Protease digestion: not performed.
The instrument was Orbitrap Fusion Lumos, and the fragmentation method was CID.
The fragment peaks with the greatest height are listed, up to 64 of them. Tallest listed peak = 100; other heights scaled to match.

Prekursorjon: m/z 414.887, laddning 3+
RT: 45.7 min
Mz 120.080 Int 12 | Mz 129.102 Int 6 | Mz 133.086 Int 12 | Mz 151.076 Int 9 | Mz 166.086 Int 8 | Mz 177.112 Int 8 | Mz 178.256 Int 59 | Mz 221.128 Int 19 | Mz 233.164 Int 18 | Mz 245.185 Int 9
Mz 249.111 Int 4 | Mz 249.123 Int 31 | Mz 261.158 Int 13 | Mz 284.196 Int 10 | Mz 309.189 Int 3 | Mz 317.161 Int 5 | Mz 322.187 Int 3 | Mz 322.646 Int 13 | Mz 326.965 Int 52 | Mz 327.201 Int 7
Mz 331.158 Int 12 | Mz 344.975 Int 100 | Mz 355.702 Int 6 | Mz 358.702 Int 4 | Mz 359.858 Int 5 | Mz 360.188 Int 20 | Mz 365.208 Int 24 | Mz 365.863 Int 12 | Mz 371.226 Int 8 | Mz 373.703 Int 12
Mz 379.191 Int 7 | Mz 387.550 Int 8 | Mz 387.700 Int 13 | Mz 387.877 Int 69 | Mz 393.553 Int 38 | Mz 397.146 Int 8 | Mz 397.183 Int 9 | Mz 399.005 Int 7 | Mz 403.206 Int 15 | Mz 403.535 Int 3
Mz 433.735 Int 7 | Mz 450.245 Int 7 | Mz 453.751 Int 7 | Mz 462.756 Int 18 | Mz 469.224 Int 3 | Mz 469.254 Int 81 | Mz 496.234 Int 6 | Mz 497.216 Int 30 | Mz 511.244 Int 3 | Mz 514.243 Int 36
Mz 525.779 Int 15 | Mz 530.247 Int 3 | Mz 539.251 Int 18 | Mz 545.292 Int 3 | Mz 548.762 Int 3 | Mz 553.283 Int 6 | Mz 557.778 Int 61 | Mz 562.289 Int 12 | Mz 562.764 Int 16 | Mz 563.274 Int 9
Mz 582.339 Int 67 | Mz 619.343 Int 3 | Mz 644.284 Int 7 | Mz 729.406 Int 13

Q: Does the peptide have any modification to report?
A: Yes. Present: oxidation on M3.

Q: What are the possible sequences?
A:
1. KTM[+15.9949]HFLFRF - high

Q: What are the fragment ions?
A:
y(3)	469.25
y(4)	582.34
y(8)++	557.78
parent-CH4SO+++	393.55
b(4)	514.24
b(4)-NH3	497.22
y(5)++	365.21
y(8)-CH4SO++	525.78
b(6)++	387.70
y(5)	729.41
b(5)-NH3++	322.65
b(5)++	331.16
F immonium	120.08
y(1)	166.09
b(6)-NH3++	379.19
b(4)-CH4SO	450.25
b(5)-NH3	644.28
y(6)++	433.74
b(4)-H2O	496.23
b(4)-NH3++	249.11
y(2)	322.19

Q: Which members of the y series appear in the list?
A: y1, y2, y3, y4, y5, y6 and y8.

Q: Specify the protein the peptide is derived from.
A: Peptidyl-prolyl cis-trans isomerase FKBP7 (FKBP7, Q9Y680), residues 3 to 11.

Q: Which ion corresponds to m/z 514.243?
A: At m/z 514.243: b(4), corresponding to the first 4 residues (KTMH), charge 1+.